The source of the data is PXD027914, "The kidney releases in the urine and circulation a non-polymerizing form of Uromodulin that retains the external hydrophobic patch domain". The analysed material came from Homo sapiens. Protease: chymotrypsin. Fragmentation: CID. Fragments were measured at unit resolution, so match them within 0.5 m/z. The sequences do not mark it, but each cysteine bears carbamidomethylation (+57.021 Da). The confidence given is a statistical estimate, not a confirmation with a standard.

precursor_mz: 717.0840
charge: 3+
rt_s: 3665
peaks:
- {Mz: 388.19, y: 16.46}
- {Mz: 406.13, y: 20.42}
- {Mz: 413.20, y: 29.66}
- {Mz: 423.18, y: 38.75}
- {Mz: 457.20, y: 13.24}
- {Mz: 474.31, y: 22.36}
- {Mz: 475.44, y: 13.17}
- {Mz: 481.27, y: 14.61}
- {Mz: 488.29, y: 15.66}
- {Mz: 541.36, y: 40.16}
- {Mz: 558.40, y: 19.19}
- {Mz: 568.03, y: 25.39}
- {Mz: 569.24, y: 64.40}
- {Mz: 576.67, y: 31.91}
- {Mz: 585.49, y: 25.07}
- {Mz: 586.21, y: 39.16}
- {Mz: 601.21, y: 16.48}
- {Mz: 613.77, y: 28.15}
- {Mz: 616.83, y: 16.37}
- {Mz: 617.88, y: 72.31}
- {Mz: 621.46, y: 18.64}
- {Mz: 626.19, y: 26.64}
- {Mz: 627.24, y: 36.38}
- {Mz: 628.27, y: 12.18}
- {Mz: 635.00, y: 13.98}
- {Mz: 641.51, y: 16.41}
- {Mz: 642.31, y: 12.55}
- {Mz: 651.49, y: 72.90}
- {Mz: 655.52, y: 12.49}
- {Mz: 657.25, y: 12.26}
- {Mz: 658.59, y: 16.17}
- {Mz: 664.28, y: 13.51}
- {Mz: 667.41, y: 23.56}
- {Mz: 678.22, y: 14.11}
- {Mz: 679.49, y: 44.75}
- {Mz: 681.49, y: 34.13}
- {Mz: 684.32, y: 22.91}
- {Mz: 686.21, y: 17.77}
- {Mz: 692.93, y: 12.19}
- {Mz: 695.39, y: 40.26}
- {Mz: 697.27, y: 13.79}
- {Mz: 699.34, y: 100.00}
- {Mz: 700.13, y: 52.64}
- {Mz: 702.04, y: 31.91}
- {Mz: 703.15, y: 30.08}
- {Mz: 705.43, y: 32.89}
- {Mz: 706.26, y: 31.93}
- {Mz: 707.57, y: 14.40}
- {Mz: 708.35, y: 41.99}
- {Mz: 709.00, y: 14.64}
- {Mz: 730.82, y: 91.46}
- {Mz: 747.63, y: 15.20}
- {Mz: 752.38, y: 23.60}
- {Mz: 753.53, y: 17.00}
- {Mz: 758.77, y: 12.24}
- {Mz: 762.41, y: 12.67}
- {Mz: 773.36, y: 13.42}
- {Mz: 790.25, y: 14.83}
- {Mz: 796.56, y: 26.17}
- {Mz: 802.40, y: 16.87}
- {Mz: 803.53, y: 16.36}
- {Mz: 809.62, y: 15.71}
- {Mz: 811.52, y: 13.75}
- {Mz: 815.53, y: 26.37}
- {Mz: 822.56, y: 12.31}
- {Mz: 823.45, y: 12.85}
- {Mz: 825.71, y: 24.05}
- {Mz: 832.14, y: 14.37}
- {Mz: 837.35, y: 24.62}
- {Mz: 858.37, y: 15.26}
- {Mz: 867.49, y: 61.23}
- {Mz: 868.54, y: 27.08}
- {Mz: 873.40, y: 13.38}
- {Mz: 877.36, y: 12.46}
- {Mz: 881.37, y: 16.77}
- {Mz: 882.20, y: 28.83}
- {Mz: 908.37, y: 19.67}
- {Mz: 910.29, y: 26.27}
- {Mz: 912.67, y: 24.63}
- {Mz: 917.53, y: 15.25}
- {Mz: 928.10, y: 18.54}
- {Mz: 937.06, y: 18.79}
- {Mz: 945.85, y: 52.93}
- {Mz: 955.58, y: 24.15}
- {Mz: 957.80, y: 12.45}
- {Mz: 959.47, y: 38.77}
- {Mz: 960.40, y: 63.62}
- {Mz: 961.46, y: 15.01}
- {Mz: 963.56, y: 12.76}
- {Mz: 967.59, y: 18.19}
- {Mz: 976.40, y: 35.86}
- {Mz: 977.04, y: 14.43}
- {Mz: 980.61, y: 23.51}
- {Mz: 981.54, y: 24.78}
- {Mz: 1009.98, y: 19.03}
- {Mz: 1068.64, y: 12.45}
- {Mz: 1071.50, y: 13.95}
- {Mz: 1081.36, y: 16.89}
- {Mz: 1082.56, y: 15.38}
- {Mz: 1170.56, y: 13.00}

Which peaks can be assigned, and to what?
y4 at 388.19, y6 at 558.40, y7 at 695.39, y8 at 752.38, y9 at 867.49, y10 at 980.61, y11^2 at 541.36, y20^2 at 976.40, b6 at 627.24, b8 at 811.52, b10 at 955.58, b11 at 1068.64, b12^2 at 585.49, b14^2 at 699.34, b16^2 at 796.56, b17^2 at 832.14, b19^2 at 910.29, b20^2 at 945.85, b5-H2O at 481.27, b6 13C at 628.27, y9 13C at 868.54

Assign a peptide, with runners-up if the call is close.
1) VVAQTKAISGLTIDGHAVGAKL (near certain, 99%)

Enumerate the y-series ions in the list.
y4, y6, y7, y8, y9, y10, y11 and y20.

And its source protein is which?
IgGFc-binding protein (FCGBP, Q9Y6R7), residues 360 to 381.